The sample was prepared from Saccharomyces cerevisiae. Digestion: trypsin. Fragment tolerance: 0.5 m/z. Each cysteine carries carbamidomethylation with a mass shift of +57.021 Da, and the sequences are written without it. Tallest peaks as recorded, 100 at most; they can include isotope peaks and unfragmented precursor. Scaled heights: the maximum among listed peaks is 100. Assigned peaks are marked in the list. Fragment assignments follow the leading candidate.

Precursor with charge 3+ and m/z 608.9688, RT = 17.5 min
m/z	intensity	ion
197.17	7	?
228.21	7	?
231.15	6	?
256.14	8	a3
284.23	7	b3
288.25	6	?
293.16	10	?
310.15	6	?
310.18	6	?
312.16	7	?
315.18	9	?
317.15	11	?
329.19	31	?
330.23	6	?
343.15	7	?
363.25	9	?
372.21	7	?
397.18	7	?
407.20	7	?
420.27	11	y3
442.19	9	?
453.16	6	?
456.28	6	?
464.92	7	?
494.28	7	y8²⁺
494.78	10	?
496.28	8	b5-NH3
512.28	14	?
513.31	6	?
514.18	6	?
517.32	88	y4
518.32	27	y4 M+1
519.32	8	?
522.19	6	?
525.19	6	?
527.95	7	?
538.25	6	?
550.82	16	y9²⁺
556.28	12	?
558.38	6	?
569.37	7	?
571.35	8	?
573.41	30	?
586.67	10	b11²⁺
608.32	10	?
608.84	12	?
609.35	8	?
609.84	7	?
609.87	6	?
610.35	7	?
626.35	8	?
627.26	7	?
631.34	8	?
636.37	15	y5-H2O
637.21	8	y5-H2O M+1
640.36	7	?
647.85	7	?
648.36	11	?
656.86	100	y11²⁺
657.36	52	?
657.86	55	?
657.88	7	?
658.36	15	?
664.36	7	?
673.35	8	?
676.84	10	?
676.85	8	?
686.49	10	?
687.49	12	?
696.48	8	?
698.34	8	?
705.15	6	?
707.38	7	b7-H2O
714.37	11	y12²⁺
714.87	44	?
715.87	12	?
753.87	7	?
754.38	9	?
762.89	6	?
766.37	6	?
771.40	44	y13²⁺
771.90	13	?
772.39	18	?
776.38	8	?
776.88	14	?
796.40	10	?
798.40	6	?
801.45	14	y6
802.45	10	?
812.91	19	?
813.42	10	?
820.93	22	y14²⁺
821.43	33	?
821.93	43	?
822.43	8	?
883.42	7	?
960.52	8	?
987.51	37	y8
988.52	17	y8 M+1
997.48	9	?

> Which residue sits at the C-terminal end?
Lysine, symbol K.

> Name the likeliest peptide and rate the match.
AIVNDPDLGEFHPLCK
Probability: 0.99

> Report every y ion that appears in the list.
y3, y4, y6, y8, y9, y11, y12, y13 and y14.

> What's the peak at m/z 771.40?
Peak m/z 771.40 -> y13²⁺: the last 13 residues (NDPDLGEFHPLCK), charge 2+.

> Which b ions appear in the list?
b3 and b11.

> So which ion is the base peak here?
At m/z 656.86: y11²⁺, corresponding to the last 11 residues (PDLGEFHPLCK), charge 2+.